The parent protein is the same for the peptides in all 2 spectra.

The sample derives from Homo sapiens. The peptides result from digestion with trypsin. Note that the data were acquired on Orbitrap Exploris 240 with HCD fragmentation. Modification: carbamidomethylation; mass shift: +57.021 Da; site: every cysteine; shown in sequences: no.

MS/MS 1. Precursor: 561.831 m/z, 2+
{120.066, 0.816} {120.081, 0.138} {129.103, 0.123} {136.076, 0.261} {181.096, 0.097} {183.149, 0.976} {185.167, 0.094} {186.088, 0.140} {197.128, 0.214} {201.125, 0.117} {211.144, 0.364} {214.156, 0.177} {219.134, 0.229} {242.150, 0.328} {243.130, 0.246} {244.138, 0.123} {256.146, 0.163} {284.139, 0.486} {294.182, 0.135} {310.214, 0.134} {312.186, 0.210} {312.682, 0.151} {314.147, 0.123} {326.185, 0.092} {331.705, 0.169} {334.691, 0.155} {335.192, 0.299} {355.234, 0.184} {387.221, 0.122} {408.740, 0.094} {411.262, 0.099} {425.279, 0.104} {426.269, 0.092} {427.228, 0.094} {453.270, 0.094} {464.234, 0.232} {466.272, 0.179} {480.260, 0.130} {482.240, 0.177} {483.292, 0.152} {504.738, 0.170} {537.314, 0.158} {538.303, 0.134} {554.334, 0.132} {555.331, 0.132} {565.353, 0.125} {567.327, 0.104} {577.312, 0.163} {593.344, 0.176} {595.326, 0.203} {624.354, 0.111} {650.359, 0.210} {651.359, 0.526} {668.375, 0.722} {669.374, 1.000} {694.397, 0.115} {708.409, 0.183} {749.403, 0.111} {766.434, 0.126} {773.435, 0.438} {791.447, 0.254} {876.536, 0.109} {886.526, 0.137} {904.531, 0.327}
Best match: LPVPWPTLVT - secure, 99%
Peak identities: 120.07 y1, 219.13 y2, 211.14 b2, 310.21 b3, 593.34 b5, 791.45 b7, 904.53 b8, 201.13 y2-H2O, 773.44 b7-H2O, 886.53 b8-H2O, 183.15 a2, 565.35 a5, 876.54 a8, 294.18 int PVP, 411.26 int PTLV, 480.26 int PVPW, 482.24 int PWPT, 577.31 int PVPWP, 595.33 int PWPTL, 694.40 int PWPTLV

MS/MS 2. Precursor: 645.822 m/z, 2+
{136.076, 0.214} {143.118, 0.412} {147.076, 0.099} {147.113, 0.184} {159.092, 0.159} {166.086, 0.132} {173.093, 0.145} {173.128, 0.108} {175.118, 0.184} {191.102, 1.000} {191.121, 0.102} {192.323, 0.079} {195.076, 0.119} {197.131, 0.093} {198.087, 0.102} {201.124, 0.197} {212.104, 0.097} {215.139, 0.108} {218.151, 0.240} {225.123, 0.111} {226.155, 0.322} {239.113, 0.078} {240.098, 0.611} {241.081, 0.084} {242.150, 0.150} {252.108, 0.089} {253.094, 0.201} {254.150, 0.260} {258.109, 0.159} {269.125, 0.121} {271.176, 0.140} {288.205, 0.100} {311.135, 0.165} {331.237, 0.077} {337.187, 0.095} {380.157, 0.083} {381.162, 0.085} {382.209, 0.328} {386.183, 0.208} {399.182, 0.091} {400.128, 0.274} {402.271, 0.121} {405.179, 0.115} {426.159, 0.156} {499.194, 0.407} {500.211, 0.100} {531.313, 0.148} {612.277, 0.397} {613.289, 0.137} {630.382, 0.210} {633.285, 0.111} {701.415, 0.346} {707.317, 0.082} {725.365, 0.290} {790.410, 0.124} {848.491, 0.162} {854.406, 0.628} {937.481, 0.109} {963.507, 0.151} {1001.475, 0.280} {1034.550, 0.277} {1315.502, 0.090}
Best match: DHM(+15.99)VLLEFVTA - secure, 99%
Peak identities: 191.10 y2, 253.09 b2, 400.13 b3, 499.19 b4, 612.28 b5, 725.37 b6, 854.41 b7, 1001.48 b8, 173.09 y2-H2O, 790.41 b7-CH4SO, 937.48 b8-CH4SO

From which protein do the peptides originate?
Green fluorescent protein (GFP, P42212, Aequorea victoria).

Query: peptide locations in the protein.
LPVPWPTLVT (53-62), DHMVLLEFVTA (216-226).

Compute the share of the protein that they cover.
Coverage: 21 of 238 residues, 9%.